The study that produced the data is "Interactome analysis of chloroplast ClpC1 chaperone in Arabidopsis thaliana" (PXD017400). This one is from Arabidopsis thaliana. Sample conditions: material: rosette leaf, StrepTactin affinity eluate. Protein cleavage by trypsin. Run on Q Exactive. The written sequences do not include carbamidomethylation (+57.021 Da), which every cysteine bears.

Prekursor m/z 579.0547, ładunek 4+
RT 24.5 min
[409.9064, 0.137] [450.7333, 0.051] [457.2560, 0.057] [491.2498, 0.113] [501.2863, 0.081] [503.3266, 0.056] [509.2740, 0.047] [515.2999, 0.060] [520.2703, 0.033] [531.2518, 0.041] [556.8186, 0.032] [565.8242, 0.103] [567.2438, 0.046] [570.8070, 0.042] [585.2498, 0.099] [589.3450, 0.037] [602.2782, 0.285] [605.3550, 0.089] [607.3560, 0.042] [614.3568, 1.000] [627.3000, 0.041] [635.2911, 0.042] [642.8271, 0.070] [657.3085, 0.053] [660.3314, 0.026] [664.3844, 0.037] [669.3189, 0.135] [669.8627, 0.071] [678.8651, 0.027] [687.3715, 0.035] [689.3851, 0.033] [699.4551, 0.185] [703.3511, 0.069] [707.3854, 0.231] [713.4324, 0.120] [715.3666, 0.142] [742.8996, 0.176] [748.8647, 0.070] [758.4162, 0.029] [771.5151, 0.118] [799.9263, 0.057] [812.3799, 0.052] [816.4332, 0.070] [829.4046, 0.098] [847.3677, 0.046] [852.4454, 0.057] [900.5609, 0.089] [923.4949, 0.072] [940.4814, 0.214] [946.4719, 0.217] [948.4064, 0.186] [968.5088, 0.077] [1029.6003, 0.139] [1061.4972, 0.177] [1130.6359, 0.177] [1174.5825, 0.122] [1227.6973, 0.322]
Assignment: KEDTQLNAGEPTEEGIKNVIK, almost certain, 99%
Modifications: none
Elemental formula: C98H165N27O37
Mass error: +1.6 ppm
Residues whose order the peaks leave open: K1-Q5, G15-K21
Annotation:
[409.9064, 0.137](y11³⁺) [450.7333, 0.051](b8²⁺) [457.2560, 0.057](unassigned) [491.2498, 0.113](unassigned) [501.2863, 0.081](unassigned) [503.3266, 0.056](unassigned) [509.2740, 0.047](unassigned) [515.2999, 0.060](y9²⁺) [520.2703, 0.033](unassigned) [531.2518, 0.041](unassigned) [556.8186, 0.032](y10-H2O²⁺) [565.8242, 0.103](y10²⁺) [567.2438, 0.046](unassigned) [570.8070, 0.042](unassigned) [585.2498, 0.099](b5-NH3) [589.3450, 0.037](unassigned) [602.2782, 0.285](b5) [605.3550, 0.089](y11-H2O²⁺) [607.3560, 0.042](unassigned) [614.3568, 1.000](y11²⁺) [627.3000, 0.041](internal PTEEGI) [635.2911, 0.042](unassigned) [642.8271, 0.070](unassigned) [657.3085, 0.053](unassigned) [660.3314, 0.026](unassigned) [664.3844, 0.037](unassigned) [669.3189, 0.135](unassigned) [669.8627, 0.071](y12-H2O²⁺) [678.8651, 0.027](y12²⁺) [687.3715, 0.035](a6) [689.3851, 0.033](unassigned) [699.4551, 0.185](unassigned) [703.3511, 0.069](unassigned) [707.3854, 0.231](y13²⁺) [713.4324, 0.120](unassigned) [715.3666, 0.142](b6) [742.8996, 0.176](y14²⁺) [748.8647, 0.070](unassigned) [758.4162, 0.029](unassigned) [771.5151, 0.118](y7) [799.9263, 0.057](y15²⁺) [812.3799, 0.052](b7-NH3) [816.4332, 0.070](unassigned) [829.4046, 0.098](b7) [847.3677, 0.046](unassigned) [852.4454, 0.057](unassigned) [900.5609, 0.089](y8) [923.4949, 0.072](unassigned) [940.4814, 0.214](unassigned) [946.4719, 0.217](unassigned) [948.4064, 0.186](unassigned) [968.5088, 0.077](unassigned) [1029.6003, 0.139](y9) [1061.4972, 0.177](unassigned) [1130.6359, 0.177](y10) [1174.5825, 0.122](unassigned) [1227.6973, 0.322](y11)